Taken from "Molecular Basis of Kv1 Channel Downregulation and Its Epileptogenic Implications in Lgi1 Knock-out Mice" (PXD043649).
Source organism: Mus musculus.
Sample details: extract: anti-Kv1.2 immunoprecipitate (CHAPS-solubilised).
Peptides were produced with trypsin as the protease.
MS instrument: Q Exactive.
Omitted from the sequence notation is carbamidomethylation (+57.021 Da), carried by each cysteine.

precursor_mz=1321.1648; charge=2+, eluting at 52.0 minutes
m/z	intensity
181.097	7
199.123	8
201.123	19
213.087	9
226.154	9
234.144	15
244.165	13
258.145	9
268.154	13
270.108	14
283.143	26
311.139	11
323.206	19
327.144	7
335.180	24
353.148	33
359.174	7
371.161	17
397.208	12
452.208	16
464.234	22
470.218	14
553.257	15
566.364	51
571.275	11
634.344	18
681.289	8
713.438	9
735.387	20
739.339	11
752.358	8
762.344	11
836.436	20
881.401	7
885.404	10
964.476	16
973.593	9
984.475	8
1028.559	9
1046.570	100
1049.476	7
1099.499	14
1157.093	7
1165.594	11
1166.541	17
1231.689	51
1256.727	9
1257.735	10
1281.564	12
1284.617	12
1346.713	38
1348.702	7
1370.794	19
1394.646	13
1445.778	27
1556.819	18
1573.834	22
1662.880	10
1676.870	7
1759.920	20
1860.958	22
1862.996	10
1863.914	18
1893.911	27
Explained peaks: y_2+ at 234.14, y_4+ at 464.23, y_6+ at 634.34, y_7+ at 735.39, y_8+ at 836.44, y_10+ at 1046.57, y_12+ at 1231.69, y_13+ at 1346.71, y_14+ at 1445.78, y_15+ at 1573.83, y_16+ at 1759.92, y_17+ at 1860.96, y_22++ at 1165.59, b_2+ at 311.14, b_6+ at 681.29, b_8+ at 881.40, y_10-H2O+ at 1028.56, y_15-NH3+ at 1556.82, y_22-NH3++ at 1157.09, b_7-H2O+ at 762.34, b_9-H2O+ at 1049.48, a_2+ at 283.14, int TV at 201.12, int PD at 213.09, int KP at 226.15, int GTV at 258.15, int PDG at 270.11, int PDGTVT at 571.28
Top hit: YFPDGTVTWQVDGKPLTTGIETSK with an M+1 precursor
Confidence: good
Modifications: none
Chemical formula: C120H182N28O39
Calculated monoisotopic mass: 2639.3119 Da
Explained intensity: 52%
Backbone bonds with an ion: 14 of 23
Measured neutral mass: 2640.315 Da (M+1 peak)
Order taken from the database: Y1-F2, P3-T6, G13-K14, P15-L16, G19-I20, E21-T22, S23-K24